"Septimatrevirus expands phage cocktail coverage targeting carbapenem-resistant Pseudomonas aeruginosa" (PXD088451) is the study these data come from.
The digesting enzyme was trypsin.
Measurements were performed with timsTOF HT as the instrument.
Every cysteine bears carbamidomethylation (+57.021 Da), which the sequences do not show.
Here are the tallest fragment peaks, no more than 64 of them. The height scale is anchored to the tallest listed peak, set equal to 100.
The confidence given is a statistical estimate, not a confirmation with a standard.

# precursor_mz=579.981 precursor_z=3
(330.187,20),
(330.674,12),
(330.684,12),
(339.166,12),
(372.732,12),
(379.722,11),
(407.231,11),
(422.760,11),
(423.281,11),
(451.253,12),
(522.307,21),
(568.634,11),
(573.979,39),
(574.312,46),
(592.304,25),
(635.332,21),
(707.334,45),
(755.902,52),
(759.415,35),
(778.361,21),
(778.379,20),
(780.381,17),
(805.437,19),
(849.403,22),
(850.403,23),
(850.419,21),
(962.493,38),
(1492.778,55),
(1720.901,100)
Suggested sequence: QVQLAHVLAADDSSKR
ID confidence: 99%
Modified residues: none
Theoretical neutral mass: 1736.9169 Da
Cleavages seen: 8 of 15
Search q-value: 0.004
Observed mass: 1736.921 Da
Assignments: b6-18(2+) = 330.187 | b6-17(2+) = 330.674 | b3-17 = 339.166 | b7-18(2+) = 379.722 | b5-18 = 522.307 | precursor-18(3+) = 573.979 | precursor-17(3+) = 574.312 | y5 = 592.304 | y12(2+) = 635.332 | y6 = 707.334 | y14(2+) = 755.902 | b7-17 = 759.415 | y7 = 778.361 | y15(2+) = 805.437 | y8 = 849.403 | y8 isotope = 850.403 | y9 = 962.493 | y14-18 = 1492.778